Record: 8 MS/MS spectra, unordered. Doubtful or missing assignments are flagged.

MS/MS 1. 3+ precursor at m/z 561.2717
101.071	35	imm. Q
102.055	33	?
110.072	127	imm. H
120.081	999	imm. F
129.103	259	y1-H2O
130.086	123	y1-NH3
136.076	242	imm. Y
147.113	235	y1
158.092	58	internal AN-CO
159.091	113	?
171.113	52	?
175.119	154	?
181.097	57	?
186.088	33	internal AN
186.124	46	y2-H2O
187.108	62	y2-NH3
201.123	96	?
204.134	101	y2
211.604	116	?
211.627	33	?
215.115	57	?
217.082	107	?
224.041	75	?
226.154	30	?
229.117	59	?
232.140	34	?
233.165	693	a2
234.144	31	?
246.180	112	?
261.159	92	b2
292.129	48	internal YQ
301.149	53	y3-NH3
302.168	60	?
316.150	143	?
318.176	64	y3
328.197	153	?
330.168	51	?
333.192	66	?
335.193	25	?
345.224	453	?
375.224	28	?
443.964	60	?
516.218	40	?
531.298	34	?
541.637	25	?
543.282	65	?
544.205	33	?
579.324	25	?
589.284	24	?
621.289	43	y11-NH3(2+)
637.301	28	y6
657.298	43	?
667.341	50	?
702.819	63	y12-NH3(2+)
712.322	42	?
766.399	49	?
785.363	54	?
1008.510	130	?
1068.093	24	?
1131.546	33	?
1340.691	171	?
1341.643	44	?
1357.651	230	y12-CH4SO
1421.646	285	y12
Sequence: FIYQDHIQM[Oxidation]TANGK
P(correct): 0.90
Alternative assignments: none close
Cleavages seen: 5 of 13
Precursor neutral mass: 1680.793 Da

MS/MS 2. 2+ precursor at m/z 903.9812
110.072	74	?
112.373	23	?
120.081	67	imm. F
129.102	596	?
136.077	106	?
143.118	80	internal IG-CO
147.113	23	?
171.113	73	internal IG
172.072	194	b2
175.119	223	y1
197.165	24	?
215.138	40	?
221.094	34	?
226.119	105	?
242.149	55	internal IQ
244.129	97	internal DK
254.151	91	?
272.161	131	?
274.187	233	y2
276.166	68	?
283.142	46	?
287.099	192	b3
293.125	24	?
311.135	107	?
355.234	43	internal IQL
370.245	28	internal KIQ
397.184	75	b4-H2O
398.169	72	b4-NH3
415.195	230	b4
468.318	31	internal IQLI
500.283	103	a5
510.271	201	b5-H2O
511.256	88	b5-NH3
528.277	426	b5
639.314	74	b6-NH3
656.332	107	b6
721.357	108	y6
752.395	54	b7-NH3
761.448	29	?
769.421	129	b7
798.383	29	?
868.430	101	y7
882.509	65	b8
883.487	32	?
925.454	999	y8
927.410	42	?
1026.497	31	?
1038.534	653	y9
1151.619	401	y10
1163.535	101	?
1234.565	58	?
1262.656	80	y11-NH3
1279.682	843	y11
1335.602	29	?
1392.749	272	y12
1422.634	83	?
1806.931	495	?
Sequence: NGDKIQLIGFGNFEVR
P(correct): 0.99
Alternative assignments: none close
Cleavages seen: 11 of 15
Precursor neutral mass: 1805.948 Da

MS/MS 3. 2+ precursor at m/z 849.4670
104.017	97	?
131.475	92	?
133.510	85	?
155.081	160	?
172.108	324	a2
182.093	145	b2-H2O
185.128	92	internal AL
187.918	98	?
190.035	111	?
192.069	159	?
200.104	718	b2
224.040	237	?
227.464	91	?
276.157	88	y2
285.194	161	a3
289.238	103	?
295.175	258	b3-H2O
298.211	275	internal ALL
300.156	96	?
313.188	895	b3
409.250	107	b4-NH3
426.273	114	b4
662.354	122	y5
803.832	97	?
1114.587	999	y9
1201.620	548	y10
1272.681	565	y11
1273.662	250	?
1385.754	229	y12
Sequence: QALLASPINQC[+71.0371]LVEK
P(correct): 0.90
Alternative assignments: none close
Precursor neutral mass: 1696.919 Da

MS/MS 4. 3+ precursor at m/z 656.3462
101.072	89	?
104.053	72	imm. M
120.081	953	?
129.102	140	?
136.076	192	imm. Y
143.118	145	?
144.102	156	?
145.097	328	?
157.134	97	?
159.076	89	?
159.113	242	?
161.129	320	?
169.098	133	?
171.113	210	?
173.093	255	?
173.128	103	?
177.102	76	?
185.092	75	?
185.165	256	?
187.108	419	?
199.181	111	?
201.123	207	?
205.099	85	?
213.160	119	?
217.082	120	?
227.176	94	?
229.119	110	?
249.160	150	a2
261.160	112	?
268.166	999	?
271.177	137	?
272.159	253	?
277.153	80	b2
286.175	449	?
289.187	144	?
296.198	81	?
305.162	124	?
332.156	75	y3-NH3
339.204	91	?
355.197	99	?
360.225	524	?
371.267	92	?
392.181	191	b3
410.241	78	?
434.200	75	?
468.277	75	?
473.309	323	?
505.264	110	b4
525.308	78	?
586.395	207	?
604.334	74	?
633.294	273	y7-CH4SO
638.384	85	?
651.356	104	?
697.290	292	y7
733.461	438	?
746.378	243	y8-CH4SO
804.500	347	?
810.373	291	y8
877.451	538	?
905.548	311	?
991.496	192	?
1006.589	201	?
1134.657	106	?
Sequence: IYDLIVLNNVLGGSM[Oxidation]SSR
P(correct): 0.90
Alternative assignments: none close
Cleavages seen: 5 of 17
Precursor neutral mass: 1966.017 Da

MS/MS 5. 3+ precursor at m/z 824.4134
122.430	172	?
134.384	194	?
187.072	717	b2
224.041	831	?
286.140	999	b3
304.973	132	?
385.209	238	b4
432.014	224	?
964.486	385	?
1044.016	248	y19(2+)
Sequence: DAVVVADRHESGDASINAYLVNR
P(correct): 0.60
Alternative assignments: none close
Precursor neutral mass: 2470.218 Da

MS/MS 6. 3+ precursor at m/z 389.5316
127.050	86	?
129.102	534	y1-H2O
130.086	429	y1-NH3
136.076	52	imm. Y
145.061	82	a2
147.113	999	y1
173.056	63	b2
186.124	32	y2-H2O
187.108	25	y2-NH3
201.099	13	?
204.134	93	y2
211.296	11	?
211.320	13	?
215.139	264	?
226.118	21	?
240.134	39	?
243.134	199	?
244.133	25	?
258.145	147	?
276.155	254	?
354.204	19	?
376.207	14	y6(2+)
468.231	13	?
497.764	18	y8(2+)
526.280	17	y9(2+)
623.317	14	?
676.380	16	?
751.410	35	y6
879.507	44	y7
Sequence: DGDKDRYLGK
P(correct): 0.99
Alternative assignments: none close
Cleavages seen: 6 of 9
Precursor neutral mass: 1165.573 Da

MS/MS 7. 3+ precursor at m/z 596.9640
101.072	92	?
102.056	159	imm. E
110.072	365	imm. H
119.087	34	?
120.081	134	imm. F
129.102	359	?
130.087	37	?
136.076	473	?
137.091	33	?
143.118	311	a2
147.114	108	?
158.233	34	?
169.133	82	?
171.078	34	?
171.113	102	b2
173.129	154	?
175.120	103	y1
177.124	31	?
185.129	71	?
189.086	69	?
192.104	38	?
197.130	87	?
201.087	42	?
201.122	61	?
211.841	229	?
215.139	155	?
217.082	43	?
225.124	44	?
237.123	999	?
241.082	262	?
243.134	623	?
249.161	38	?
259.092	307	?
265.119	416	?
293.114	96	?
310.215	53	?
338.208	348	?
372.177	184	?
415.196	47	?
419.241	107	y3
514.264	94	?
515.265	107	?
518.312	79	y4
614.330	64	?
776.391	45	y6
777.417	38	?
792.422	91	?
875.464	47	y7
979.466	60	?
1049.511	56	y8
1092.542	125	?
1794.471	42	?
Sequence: GIIMSTHC[+71.0371]VEEVPFR
P(correct): 0.90
Alternative assignments: none close
Precursor neutral mass: 1787.870 Da

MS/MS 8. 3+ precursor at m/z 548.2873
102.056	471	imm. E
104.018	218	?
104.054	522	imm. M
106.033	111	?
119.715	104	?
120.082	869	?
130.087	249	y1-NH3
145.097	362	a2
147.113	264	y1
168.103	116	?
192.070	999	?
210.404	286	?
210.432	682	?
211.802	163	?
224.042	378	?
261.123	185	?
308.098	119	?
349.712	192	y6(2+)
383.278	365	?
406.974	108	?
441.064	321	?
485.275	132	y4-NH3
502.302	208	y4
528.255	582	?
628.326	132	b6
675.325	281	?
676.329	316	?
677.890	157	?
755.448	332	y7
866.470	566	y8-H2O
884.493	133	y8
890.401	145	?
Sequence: TALENVMEGPVQVQK
P(correct): 0.90
Alternative assignments: none close
Cleavages seen: 6 of 14
Precursor neutral mass: 1641.840 Da

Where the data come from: The sample under study is from Bacillus subtilis subsp. subtilis str. 168. Proteolysis was carried out with trypsin. Acquired on Q Exactive.